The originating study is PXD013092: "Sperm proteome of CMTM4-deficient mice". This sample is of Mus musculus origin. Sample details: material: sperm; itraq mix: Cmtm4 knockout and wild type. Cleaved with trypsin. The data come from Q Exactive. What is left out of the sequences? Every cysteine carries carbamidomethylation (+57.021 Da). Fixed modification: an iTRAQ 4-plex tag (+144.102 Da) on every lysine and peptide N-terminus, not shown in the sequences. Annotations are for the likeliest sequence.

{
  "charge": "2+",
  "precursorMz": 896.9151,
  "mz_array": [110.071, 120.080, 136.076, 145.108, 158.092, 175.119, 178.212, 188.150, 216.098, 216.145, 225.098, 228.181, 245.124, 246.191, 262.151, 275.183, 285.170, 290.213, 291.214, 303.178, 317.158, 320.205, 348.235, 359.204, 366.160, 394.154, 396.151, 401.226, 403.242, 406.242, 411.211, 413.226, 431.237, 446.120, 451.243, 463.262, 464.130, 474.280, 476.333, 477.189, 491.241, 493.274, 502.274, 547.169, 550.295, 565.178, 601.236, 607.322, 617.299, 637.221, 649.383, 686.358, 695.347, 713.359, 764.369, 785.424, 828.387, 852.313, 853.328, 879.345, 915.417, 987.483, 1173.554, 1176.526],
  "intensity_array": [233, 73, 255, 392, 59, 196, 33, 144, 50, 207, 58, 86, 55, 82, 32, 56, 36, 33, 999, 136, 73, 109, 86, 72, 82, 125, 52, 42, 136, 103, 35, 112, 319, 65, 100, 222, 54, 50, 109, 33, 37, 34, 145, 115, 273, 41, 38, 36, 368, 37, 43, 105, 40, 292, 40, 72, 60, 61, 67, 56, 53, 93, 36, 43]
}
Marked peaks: {"y1": 291.214, "y2": 406.242, "y3": 463.262, "y4": 550.295, "y5": 713.359, "y6": 828.387, "y7": 915.417, "y9": 1176.526, "b1": 216.145, "b2": 303.178, "b3": 431.237, "b4": 502.274, "b5": 617.299, "b6": 764.369, "y5-H2O": 695.347, "b2-H2O": 285.170, "b3-H2O": 413.226, "a1": 188.150, "a2": 275.183, "a3": 403.242, "a4": 474.280, "SQ internal": 216.098, "F immonium": 120.080, "Y immonium": 136.076, "tag ion": 145.108}
Best hit: ASQADFNSDYSGDK, secure, 99%
Mods: only the fixed ones; Elemental formula: C70[13C]6H113N19[15N]2O29; Calculated monoisotopic mass: 1791.8155 Da; Explained intensity: 62%; Bond coverage: 13 of 13; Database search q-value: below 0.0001; Protein's organism: Mus musculus; Order taken from the database: none